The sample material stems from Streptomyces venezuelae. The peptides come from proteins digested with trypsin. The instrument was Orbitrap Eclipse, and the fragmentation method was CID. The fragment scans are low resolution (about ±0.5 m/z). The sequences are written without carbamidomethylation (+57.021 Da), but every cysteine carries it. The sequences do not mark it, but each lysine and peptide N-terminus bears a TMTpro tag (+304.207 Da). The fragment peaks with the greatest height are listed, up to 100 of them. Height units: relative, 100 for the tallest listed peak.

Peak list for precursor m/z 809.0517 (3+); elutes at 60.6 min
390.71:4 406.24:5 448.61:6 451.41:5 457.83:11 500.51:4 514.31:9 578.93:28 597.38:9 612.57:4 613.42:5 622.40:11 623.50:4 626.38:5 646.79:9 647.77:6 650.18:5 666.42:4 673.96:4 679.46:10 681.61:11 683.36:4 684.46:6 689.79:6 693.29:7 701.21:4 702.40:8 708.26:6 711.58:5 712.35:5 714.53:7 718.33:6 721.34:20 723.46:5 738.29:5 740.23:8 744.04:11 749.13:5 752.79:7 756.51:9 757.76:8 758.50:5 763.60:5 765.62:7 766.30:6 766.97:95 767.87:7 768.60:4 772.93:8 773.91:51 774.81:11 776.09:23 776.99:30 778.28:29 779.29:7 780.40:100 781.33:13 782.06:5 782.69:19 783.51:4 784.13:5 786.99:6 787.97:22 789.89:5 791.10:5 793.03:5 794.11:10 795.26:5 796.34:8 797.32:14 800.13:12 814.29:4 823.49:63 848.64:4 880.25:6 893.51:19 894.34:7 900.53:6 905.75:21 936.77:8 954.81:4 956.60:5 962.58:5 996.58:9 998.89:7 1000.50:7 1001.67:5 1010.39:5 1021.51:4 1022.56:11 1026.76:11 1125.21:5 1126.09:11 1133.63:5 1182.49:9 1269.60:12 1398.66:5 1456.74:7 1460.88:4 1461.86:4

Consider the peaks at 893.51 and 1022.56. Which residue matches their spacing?
A residue mass of 129.04, that of glutamate (E), matches the observed gap of 129.05.

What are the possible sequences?
  ELHTELESCELPGGYCAR, probability 99%

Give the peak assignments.
457.83: b5++; 514.31: b6++; 578.93: b7++; 622.40: b8++; 683.36: y6; 684.46: b3; 702.40: b9++; 756.51: y13++; 766.97: b10++; 780.40: y7; 781.33: y7 iso1; 823.49: b11++; 893.51: y8; 894.34: y8 iso1; 900.53: b13++; 996.58: y17++; 1022.56: y9; 1126.09: b17++; 1182.49: y10; 1269.60: y11; 1398.66: y12

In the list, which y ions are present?
y6, y7, y8, y9, y10, y11, y12, y13 and y17.